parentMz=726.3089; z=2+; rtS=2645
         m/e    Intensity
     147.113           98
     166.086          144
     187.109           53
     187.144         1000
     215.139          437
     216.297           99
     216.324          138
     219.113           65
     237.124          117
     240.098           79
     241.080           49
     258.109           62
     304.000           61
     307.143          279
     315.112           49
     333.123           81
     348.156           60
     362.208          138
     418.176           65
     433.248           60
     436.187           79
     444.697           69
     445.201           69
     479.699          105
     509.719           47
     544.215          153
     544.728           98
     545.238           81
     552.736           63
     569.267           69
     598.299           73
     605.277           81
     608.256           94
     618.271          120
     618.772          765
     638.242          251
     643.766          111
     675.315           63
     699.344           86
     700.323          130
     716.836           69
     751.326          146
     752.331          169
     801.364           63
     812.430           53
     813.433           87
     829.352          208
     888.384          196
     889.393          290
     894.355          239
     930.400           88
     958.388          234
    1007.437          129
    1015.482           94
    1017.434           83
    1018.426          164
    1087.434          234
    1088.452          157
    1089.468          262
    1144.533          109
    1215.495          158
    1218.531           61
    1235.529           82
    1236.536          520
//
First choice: RPAEDMEEEQAF
Chance of being right: 0.99
PTMs: none
Formula: C60H90N16O24S
Theoretical neutral mass: 1450.6035 Da
Error: -0.1 ppm
Intensity explained: 19%
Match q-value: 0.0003
Protein's organism: Bos taurus
Measured neutral mass: 1450.603 Da
Order not fixed by the main ion series: R1-D5, M6-E7
What each peak is: y1 = 166.086 | y2 = 237.124 | b5 = 569.267 | b7 = 829.352 | b8 = 958.388 | b8++ = 479.699 | b9 = 1087.434 | b9++ = 544.215 | b10 = 1215.495 | b10++ = 608.256 | b11++ = 643.766 | y2-H2O = 219.113 | y3-NH3 = 348.156 | a8 = 930.400

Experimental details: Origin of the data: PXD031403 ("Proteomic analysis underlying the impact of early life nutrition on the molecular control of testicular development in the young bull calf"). Sample organism: Bos taurus. Sample conditions: material: testes parenchyma. Enzyme used for proteolysis: trypsin. Which instrument and fragmentation? Q Exactive and HCD.